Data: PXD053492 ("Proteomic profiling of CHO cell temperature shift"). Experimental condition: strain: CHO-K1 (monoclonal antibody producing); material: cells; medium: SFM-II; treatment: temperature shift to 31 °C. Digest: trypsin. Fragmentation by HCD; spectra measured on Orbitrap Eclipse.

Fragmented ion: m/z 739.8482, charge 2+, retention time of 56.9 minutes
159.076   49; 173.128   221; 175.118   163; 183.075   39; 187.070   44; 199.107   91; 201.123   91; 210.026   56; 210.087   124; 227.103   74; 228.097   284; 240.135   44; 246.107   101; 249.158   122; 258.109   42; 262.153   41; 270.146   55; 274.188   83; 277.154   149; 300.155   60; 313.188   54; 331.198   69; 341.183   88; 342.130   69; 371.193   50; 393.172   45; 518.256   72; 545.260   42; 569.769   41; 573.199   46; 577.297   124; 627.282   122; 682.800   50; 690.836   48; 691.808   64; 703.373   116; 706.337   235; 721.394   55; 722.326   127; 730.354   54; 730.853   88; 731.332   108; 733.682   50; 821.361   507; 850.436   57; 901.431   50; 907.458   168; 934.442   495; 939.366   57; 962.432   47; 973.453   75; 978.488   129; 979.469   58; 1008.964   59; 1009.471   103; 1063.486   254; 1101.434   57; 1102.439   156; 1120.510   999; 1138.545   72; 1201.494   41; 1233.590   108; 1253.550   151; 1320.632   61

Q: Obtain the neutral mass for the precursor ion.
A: The calculation (m/z − 1.00728) × 2 returns 1477.682 Da.

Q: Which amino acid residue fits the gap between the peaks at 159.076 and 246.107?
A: A gap of 87.031 fits serine (S), residue mass 87.032.

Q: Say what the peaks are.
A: 175.118 is y1 +R, 274.188 is y2 +V, 577.297 is y5 +SSE, 706.337 is y6 +E, 821.361 is y7 +D, 934.442 is y8 +I, 1063.486 is y9 +E, 1120.510 is y10 +G, 1233.590 is y11 +L, 1320.632 is y12 +S, 159.076 is b2 +AS, 246.107 is b3 +S, 545.260 is b6 +LGE, 228.097 is b3-H2O, 341.183 is b4-H2O, 730.853 is p-H2O++, 731.332 is p-NH3++, 173.128 is int. SL-CO, 187.070 is int. GE, 201.123 is int. SL, 300.155 is int. LGE

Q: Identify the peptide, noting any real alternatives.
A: ASSLGEIDESSEVR
Certainty: 99%

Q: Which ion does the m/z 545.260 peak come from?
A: The peak at m/z 545.260 is b6: the first 6 residues (ASSLGE), charge 1+.

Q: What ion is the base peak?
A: At m/z 1120.510: y10, corresponding to the last 10 residues (GEIDESSEVR), charge 1+.

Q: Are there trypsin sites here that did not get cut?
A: There are none.